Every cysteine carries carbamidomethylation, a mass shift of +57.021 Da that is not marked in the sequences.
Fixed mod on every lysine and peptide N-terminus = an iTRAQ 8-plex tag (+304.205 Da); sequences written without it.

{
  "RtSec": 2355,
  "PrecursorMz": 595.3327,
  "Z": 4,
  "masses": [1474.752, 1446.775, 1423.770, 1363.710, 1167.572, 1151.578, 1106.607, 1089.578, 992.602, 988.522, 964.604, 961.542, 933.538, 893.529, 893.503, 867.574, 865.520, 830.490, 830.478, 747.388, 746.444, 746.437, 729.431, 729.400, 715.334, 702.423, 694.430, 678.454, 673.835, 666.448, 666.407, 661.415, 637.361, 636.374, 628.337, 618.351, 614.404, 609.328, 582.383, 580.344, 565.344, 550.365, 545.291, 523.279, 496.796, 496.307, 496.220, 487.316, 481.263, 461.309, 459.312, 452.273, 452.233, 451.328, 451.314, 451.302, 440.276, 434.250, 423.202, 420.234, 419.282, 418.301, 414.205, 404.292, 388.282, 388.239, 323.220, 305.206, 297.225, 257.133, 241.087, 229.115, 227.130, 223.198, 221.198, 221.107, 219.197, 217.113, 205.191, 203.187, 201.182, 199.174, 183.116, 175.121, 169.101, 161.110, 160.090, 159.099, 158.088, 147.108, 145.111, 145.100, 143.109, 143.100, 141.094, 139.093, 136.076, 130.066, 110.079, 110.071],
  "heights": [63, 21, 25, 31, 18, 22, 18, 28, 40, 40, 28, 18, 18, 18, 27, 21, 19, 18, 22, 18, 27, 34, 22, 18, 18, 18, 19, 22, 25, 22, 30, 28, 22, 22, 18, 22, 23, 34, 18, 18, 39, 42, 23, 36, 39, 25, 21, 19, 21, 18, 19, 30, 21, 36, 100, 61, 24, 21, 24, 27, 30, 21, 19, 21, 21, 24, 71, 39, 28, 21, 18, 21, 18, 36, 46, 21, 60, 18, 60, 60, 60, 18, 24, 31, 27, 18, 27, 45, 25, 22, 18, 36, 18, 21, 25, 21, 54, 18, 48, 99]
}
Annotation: y1 +K at 451.314 | y3 +QV at 678.454 | b1 +F at 452.273 | b4 +LQH at 830.478 | b5 +M at 961.542 | b5^2 at 481.263 | b6 +Q at 1089.578 | b6^2 at 545.291 | b7^2 +Q at 609.328 | b8^2 +E at 673.835 | b9 +Q at 1474.752 | y3-NH3 at 661.415 | y8-H2O^2 at 636.374 | immonium H at 110.071
Candidate: FLQHMQQEQIIQVK, fairly confident
Modifications: only the fixed ones
Formula: C93[13C]14H176N28[15N]2O28S
Calculated monoisotopic mass: 2377.3401 Da
Error: -16.1 ppm
Matched intensity: 18%
Bonds covered: 9 of 13
From protein: Eukaryotic translation initiation factor 2D (EIF2D, A0ABI7ZLS4)
Species: Felis catus
Neutral mass: 2377.302 Da

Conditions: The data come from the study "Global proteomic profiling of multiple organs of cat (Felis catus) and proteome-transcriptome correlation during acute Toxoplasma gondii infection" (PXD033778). The sample material stems from Felis catus. Experimental condition: time: 7 days post-infection. Digestion: trypsin. The spectra were recorded on TripleTOF 5600.